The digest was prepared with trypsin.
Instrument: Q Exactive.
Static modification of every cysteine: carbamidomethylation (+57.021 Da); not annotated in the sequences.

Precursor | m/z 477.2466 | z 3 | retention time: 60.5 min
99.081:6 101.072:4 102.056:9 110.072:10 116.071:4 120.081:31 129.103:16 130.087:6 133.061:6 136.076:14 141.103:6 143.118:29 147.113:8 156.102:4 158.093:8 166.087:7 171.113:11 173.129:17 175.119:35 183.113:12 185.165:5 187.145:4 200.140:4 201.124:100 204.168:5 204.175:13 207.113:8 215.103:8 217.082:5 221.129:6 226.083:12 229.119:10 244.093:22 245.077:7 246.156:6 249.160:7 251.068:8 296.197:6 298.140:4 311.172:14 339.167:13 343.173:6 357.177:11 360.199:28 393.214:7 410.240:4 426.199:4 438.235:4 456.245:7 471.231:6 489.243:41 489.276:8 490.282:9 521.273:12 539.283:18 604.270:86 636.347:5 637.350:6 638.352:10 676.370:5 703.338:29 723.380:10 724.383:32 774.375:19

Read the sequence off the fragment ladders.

A precursor at m/z 477.2466 with charge 3+ means a neutral mass of 1428.718 Da.

The y ions, taken from the C-terminus, build up from water plus a proton (19.018):
y1 175.119: +156.101 = R
y2 246.156: +71.037 = A
y3 360.199: +114.043 = N
y4 489.243: +129.044 = E
y5 604.270: +115.027 = D
y6 703.338: +99.068 = V
y7 774.375: +71.037 = A
How far from the last y ion to MH+? 655.35 = a stretch of undetermined residues

The b-ion series, read from the N-terminus, with a start of 1.007 (one proton):
b2 244.093: +243.086 = a gap consistent with D + Q, or E + N, or G + W
b3 357.177: +113.084 = L/I
b4 456.245: +99.068 = V

Across the two ladders, b 456.245 to the complement of y 774.375: 200.11 = a gap consistent with L/I + S, or T + V

Sequence with mass gaps: [243.086 Da]LV[200.11 Da]AVDENAR. L stands for leucine or isoleucine, which have the same mass.

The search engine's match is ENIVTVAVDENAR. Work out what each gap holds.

EN weighs 243.086, for the gap of 243.086.
TV weighs 200.116, for the gap of 200.11.
Calculated mass 1428.721 Da; observed 1428.718 Da.

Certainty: very strong, 99%
Labelled peaks:
| m/z | ion |
|---|---|
| 102.056 | a1 |
| 143.118 | int(VA-CO) |
| 158.093 | y1-NH3 |
| 171.113 | int(VA) |
| 173.129 | int(VT-CO) |
| 175.119 | y1 |
| 183.113 | int(VT-H2O) |
| 201.124 | int(VT) |
| 215.103 | int(VD) |
| 217.082 | int(DE-CO) |
| 226.083 | b2-H2O |
| 244.093 | b2 |
| 245.077 | int(DE) |
| 246.156 | y2 |
| 339.167 | b3-H2O |
| 343.173 | y3-NH3 |
| 357.177 | b3 |
| 360.199 | y3 |
| 438.235 | b4-H2O |
| 456.245 | b4 |
| 471.231 | y4-H2O |
| 489.243 | y4 |
| 539.283 | b5-H2O |
| 604.270 | y5 |
| 638.352 | b6-H2O |
| 703.338 | y6 |
| 774.375 | y7 |